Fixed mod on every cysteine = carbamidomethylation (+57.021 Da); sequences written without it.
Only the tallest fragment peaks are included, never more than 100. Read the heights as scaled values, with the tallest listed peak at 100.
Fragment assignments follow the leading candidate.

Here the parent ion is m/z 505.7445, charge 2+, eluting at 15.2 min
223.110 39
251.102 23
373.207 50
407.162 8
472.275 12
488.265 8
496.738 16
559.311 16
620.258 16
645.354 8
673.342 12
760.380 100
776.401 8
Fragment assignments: {"223.110": "a2", "251.102": "b2", "373.207": "y3", "472.275": "y4", "496.738": "precursor-H2O++", "559.311": "y5", "673.342": "y6", "760.380": "y7"}
Top hit: SYSNSVPEK
P(correct): 99%
Other candidates: n/a
Error: +2.8 ppm
Bond coverage: 5 of 8
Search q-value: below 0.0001
Taxon: Mus musculus
Order taken from the database: S1-Y2, P7-K9

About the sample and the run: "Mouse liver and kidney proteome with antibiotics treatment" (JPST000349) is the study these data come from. Source species: Mus musculus. Experimental condition: material: kidney. Proteins were cut into peptides with trypsin. Analysis was carried out on TripleTOF 5600.